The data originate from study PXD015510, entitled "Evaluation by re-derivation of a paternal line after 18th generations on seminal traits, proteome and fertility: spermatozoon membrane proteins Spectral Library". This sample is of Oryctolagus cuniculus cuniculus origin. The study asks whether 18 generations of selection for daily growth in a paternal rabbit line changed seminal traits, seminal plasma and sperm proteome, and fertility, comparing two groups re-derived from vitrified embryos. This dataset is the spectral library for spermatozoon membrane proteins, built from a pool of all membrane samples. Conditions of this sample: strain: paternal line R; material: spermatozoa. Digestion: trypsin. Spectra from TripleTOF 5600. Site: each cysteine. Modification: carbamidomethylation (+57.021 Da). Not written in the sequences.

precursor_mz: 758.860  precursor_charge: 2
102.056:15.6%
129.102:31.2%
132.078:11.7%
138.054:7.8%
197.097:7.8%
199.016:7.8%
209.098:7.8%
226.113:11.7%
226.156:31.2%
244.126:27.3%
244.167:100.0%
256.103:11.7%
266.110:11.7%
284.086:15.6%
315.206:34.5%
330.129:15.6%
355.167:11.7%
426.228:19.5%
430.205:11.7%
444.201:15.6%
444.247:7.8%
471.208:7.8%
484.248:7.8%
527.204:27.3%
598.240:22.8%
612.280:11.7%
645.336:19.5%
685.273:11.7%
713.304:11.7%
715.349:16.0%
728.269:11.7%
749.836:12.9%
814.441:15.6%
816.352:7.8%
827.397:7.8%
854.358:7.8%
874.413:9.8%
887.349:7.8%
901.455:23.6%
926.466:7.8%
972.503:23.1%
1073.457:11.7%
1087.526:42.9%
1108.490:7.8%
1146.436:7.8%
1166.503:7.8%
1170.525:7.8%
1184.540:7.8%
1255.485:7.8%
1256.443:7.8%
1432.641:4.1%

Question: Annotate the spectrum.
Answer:
mz,ion
244.167,y2 +PK
315.206,y3 +A
444.247,y4 +E
715.349,y7 +AAE
814.441,y8 +V
901.455,y9 +S
972.503,y10 +A
1087.526,y11 +D
1073.457,b11
129.102,y1-H2O
226.156,y2-H2O
426.228,y4-H2O
284.086,b3-H2O
527.204,b5-H2O
598.240,b6-H2O
685.273,b7-H2O
102.056,a1
330.129,AEE internal

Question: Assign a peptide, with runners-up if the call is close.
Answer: EGDKDASVAAEEAPK
Match confidence: 0.99

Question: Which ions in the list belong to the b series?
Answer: b11.

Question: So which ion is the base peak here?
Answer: The ion at m/z 244.167 is y2, corresponding to the last 2 residues (PK), charge 1+.

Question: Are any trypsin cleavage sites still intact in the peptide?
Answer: 1 in total, after K4.

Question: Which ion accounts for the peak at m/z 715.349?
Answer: m/z 715.349 represents y7, namely the last 7 residues (AAEEAPK), charge 1+.